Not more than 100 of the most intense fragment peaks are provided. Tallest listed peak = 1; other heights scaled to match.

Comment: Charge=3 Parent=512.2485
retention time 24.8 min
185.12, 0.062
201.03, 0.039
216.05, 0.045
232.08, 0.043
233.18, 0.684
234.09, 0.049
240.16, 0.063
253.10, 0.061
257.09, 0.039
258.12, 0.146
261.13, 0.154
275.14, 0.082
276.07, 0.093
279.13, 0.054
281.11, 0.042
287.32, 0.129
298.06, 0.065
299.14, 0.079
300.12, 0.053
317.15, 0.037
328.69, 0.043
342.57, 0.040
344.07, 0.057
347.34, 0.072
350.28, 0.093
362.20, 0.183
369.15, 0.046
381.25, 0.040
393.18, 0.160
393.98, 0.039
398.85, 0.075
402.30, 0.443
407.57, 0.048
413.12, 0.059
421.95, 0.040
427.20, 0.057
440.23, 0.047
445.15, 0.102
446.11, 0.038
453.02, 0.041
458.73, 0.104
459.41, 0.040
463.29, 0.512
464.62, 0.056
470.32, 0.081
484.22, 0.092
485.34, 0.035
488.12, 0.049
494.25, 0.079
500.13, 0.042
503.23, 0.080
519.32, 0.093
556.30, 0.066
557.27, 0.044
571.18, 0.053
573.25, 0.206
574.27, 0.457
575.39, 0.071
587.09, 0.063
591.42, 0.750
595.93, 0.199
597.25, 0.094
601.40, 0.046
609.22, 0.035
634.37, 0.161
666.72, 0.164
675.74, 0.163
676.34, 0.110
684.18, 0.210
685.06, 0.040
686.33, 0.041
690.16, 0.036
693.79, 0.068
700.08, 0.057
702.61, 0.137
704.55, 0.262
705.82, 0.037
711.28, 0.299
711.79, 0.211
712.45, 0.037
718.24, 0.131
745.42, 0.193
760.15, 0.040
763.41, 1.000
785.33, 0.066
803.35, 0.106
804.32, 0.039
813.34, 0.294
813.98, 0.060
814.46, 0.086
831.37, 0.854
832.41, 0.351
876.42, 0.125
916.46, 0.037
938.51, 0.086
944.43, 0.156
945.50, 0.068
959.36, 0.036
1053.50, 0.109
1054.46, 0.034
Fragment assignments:
* 831.37 = b7
* 591.42 = y5
* 463.29 = y4
* 574.27 = y5-NH3
* 832.41 = b7 isotope
* 711.28 = y12++
* 813.34 = b7-H2O
* 704.55 = y6
* 684.18 = b6
* 573.25 = y5-H2O
* 595.93 = y10++
* 362.20 = y3
* 675.74 = y11++
* 944.43 = b8
* 258.12 = y2-NH3
* 1053.50 = y9
* 597.25 = b5
* 938.51 = y8
* 275.14 = y2
* 575.39 = y5-NH3 isotope
* 945.50 = b8 isotope
* 185.12 = b2
* 685.06 = b6 isotope
* 317.15 = a3
Assignment: IAC[Carbamidomethyl]HDSFIQTSQK
Est. probability: 99%
Modified residues: carbamidomethylation on C3 | Elemental formula: C65H103N19O22S | Theoretical neutral mass: 1533.7246 Da | Error: -0.6 ppm | Matched intensity: 44% | Backbone bonds with an ion: 11 of 12 | Species: Mus musculus | Neutral mass: 1533.724 Da | Specificity: one end was not made by the enzyme | Stretches of unproven order: Q12-K13

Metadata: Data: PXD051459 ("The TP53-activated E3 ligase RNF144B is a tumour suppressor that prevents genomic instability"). In terms of species, the sample is from Mus musculus. Conditions of this sample: material: oncogene-expressing (E1A, HRas G12V) mouse embryonic fibroblasts; genotype: control shRNA (Renilla); medium: DMEM with 10% FBS. The peptides come from proteins digested with trypsin. Fragmentation: HCD; instrument: Orbitrap Eclipse. Fragment tolerance: 0.5 m/z.